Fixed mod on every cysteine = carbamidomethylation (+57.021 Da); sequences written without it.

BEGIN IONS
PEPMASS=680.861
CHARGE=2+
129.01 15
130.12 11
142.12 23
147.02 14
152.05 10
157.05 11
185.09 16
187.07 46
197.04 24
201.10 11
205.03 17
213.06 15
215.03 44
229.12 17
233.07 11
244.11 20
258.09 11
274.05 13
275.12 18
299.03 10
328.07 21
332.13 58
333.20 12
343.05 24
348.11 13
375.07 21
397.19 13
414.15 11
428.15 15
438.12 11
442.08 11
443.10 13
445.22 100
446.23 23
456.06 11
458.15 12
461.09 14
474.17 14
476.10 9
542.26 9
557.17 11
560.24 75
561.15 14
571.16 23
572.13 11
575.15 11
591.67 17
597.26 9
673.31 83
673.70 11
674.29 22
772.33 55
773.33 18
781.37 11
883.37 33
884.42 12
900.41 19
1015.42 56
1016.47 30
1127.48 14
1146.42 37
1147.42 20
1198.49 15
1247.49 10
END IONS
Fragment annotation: y1 +K (147.02), y2 +Q (275.12), y3 +G (332.13), y4 +I (445.22), y5 +D (560.24), y6 +I (673.31), y7 +V (772.33), y8 +Q (900.41), y9 +D (1015.42), y10 +M (1146.42), y11 +T (1247.49), b2 +LT (215.03), b4 +MD (461.09), y1-H2O (129.01), y2-NH3 (258.09), y4-NH3 (428.15), y5-H2O (542.26), y8-NH3 (883.37), b2-H2O (197.04), b3-H2O (328.07), b4-H2O (443.10), b5-H2O (571.16), a2 (187.07), y4 13C (446.23), y7 13C (773.33), y8-NH3 13C (884.42), y9 13C (1016.47), y10 13C (1147.42)
Best match: LTMDQVIDIGQK, confident, 99%
Matched intensity: 64%
Protein match: Gas vesicle synthesis GvpLGvpF (Tery_2339, Q112L5)
Stretches of unproven order: none

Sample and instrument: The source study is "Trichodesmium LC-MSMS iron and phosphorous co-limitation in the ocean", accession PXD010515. The sample analysed here came from Trichodesmium erythraeum IMS101. The sample: strain: IMS101. Proteins were digested with trypsin. Recorded on Orbitrap Fusion. Fragments were measured at unit resolution, so match them within 0.5 m/z.